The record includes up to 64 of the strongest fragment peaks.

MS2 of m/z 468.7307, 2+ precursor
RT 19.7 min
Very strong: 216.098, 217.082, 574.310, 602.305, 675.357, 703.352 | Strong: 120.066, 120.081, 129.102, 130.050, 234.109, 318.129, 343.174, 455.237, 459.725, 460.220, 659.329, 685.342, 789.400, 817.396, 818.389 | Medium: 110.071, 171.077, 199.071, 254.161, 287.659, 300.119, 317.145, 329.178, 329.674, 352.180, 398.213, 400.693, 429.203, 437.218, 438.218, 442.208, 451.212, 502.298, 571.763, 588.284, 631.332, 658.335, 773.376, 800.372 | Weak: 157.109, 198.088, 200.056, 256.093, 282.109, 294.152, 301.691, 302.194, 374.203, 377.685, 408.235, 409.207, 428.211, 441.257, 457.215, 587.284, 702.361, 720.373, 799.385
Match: RPGSGFTNT (firm, 99%)
PTMs: none; Molecular formula: C39H61N13O14; Calculated monoisotopic mass: 935.4461 Da; Bonds covered: 6 of 8; Protein: Pyruvate kinase PKM (PKM, P14618); Location: 516-524; Species: Homo sapiens; Neutral mass: 935.447 Da
Fragment annotation: 120.066 (y1+), 120.081 (imm(F)), 216.098 (y2-H2O+), 217.082 (y2-NH3+), 234.109 (y2+), 254.161 (b2+), 317.145 (y3-H2O+), 318.129 (y3-NH3+), 343.174 (b7-H2O++), 352.180 (b7++), 398.213 (b4+), 400.693 (b8-NH3++), 455.237 (b5+), 459.725 (parent-H2O++), 460.220 (parent-NH3++), 574.310 (a6+), 602.305 (b6+), 675.357 (a7+), 685.342 (b7-H2O+), 703.352 (b7+), 789.400 (a8+), 799.385 (b8-H2O+), 800.372 (b8-NH3+), 817.396 (b8+)

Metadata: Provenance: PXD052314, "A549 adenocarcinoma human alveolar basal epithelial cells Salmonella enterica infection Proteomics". The study's record names Escherichia coli and Homo sapiens. Conditions of this sample: strain: A549; material: cells. Prep note: protease digestion skipped. Spectra were recorded on Orbitrap Exploris 480 using HCD fragmentation.